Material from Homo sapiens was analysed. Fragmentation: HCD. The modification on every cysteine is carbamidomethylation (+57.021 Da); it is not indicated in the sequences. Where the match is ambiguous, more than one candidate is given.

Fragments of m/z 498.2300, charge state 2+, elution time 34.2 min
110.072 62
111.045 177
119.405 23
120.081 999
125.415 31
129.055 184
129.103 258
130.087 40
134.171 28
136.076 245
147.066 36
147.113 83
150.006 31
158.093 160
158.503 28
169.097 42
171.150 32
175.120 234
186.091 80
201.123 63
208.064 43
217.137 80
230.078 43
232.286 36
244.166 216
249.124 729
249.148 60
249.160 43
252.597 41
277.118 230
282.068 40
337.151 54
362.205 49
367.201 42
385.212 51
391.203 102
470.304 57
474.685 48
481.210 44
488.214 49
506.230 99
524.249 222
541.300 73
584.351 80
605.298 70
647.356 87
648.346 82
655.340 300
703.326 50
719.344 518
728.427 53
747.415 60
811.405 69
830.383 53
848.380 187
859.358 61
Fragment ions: 147.113: y1; 244.166: y2; 391.203: y3; 506.230: y4; 605.298: y5; 719.344: y6; 848.380: y7; 277.118: b2; 129.103: y1-H2O; 130.087: y1-NH3; 488.214: y4-H2O; 541.300: y5-CH4SO; 655.340: y6-CH4SO; 830.383: y7-H2O; 249.124: a2; 120.081: imm F
Best candidate: FENVDM(+15.99)PK, confident
Modifications: oxidation on M6 | Elemental formula: C43H66N10O15S | Precursor mass error: +2.5 ppm | Intensity explained: 58% | Bond coverage: 7 of 7 | Measured neutral mass: 994.445 Da